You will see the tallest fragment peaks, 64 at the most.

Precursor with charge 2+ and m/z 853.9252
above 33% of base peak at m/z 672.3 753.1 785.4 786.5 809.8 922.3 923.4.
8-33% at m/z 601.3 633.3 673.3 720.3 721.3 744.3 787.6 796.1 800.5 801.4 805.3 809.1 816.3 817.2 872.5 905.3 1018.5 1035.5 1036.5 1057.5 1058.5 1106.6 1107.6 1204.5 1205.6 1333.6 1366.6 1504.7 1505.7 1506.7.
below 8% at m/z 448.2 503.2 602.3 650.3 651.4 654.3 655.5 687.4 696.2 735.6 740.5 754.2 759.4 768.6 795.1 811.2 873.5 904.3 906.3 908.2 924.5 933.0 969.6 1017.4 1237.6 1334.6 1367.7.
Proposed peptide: DIIQMAISNAFENGLA 0.99
Modifications: none
Formula: C74H119N19O25S
Calculated monoisotopic mass: 1705.8345 Da
Precursor error: +0.8 ppm
Source protein: Ribosomal protein arginine N-methyltransferase rmt3 (rmt3, O13648)
Location: 288-303
Organism: Schizosaccharomyces pombe
Measured neutral mass: 1705.836 Da
Interpreted peaks:
m/z 785.4: b7
m/z 922.3: y9
m/z 923.4: y9 M+1
m/z 672.3: b6
m/z 1035.5: y10
m/z 1057.5: b10
m/z 673.3: b6 M+1
m/z 905.3: y9-NH3
m/z 1036.5: y10 M+1
m/z 1204.5: b11
m/z 1018.5: y10-NH3
m/z 1106.6: y11
m/z 872.5: b8
m/z 721.3: y7
m/z 601.3: b5
m/z 1333.6: b12
m/z 1058.5: b10 M+1
m/z 1504.7: b14
m/z 1205.6: b11 M+1
m/z 1107.6: y11 M+1
m/z 633.3: y6-NH3
m/z 503.2: y5
m/z 650.3: y6
m/z 873.5: b8 M+1
m/z 904.3: y9-H2O
m/z 1334.6: b12 M+1
m/z 1237.6: y12
m/z 906.3: y9-NH3 M+1
m/z 654.3: b6-H2O
m/z 1017.4: y10-H2O

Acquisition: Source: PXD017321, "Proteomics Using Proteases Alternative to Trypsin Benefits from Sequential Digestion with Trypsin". The sample derives from Schizosaccharomyces pombe OY26. Conditions of this sample: strain: oy26; material: whole cell lysate; extract: in-gel digest with AspN. For digestion, Asp-N was used. Note that the data were acquired on LTQ Orbitrap Elite with CID fragmentation. The fragment scans are low resolution (about ±0.5 m/z).